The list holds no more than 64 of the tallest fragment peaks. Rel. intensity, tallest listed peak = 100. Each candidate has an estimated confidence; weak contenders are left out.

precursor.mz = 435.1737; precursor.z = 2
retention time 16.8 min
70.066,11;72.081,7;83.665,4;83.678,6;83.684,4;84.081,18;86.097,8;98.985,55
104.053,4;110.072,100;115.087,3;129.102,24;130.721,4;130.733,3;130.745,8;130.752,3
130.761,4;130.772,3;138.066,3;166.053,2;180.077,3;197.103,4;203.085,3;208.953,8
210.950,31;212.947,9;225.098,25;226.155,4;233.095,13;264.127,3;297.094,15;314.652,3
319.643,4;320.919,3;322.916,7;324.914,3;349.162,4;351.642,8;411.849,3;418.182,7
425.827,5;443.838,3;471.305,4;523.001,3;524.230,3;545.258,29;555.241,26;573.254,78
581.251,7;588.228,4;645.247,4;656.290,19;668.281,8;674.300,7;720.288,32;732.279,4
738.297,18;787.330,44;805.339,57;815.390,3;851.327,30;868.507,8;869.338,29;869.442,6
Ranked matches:
1. HSGPGHM(ox)M [95%]
2. HSGPGHMM(ox) [5%]
The site of the modification is ambiguous.
Mods: oxidation on M7
Formula: C34H52N12O11S2
Error: +1.0 ppm
Explained intensity: 50%
Backbone bonds with an ion: 5 of 7
Observed mass: 868.333 Da
Order taken from the database: P4-H6
Peak identities for the first candidate: 297.094 y2, 588.228 y5, 645.247 y6, 732.279 y7, 225.098 b2, 573.254 b6, 720.288 b7, 233.095 y2-CH4SO, 524.230 y5-CH4SO, 581.251 y6-CH4SO, 668.281 y7-CH4SO, 418.182 b5-H2O, 555.241 b6-H2O, 656.290 b7-CH4SO, 351.642 b7-H2O++, 197.103 a2, 545.258 a6, 869.338 parent, 349.162 GPGH internal, 70.066 imm(P), 104.053 imm(M), 110.072 imm(H)

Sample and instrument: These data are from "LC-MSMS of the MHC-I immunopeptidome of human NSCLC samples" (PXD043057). The sample under study is from Homo sapiens. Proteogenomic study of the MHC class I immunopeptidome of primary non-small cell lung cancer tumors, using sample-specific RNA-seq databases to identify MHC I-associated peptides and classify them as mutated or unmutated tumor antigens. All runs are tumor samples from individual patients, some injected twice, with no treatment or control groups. Experimental condition: material: lung tumor tissue; clinical group: non-small cell lung carcinoma; extract: MHC class I immunoprecipitation (W6/32), eluted peptides. These peptides were analyzed without prior protease digestion. The spectra were recorded on orbitrap.